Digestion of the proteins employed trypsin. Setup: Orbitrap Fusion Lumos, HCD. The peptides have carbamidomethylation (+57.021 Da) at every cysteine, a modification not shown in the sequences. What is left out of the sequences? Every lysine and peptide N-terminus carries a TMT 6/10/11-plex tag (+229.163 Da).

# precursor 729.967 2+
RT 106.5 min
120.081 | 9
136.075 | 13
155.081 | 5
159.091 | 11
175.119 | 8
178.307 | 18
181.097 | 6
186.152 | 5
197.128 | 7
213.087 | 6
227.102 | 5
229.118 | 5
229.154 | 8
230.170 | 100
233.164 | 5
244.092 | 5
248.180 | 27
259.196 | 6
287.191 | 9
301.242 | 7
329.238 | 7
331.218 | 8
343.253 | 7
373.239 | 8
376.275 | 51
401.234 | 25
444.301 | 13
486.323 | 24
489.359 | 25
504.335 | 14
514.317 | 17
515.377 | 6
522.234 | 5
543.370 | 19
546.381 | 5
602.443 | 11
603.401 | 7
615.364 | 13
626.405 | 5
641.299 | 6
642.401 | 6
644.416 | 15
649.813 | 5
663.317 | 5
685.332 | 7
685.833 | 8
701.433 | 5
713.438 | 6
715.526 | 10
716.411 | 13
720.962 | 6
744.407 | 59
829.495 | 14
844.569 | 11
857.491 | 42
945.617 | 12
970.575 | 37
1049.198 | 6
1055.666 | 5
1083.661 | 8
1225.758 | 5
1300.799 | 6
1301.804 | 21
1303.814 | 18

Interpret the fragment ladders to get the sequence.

The precursor sits at m/z 729.967 with charge 2+, so the neutral mass is 1457.919 Da.

y-ion ladder, read starting at the C-terminus, from H2O plus a proton (19.018):
y1 376.275: +357.257 = K(+229.16)
y2 489.359: +113.084 = L/I
y3 602.443: +113.084 = L/I
y4 715.526: +113.083 = L/I
y5 844.569: +129.043 = E
y6 945.617: +101.048 = T
Last y -> MH+ (whole peptide): 513.31 = a gap consistent with F + H, or Q + R, after taking off the terminal +229.16

b ladder, starting at 1.007 for a proton, read from the N-terminus:
b1 287.191: +286.184 = G with the terminal +229.16
b2 401.234: +114.043 = N
b3 514.317: +113.083 = L/I
b4 615.364: +101.047 = T
b5 744.407: +129.043 = E
b6 857.491: +113.084 = L/I
b7 970.575: +113.084 = L/I
b8 1083.661: +113.086 = L/I
Gap from the last b ion to MH+ - H2O: 357.26 = K(+229.16)

GNITELLLK matches; calculated mass 1457.922 Da. These steps cannot tell L from I.

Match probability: 0.99
Peak labels:
230.170 → tag ion
744.407 → b5
376.275 → y1
857.491 → b6
970.575 → b7
489.359 → y2
401.234 → b2
486.323 → a3
514.317 → b3
829.495 → a6
716.411 → a5
615.364 → b4
945.617 → y6
844.569 → y5
602.443 → y3
715.526 → y4
287.191 → b1
1083.661 → b8
373.239 → a2
259.196 → a1
720.962 → prec-H2O++
1055.666 → a8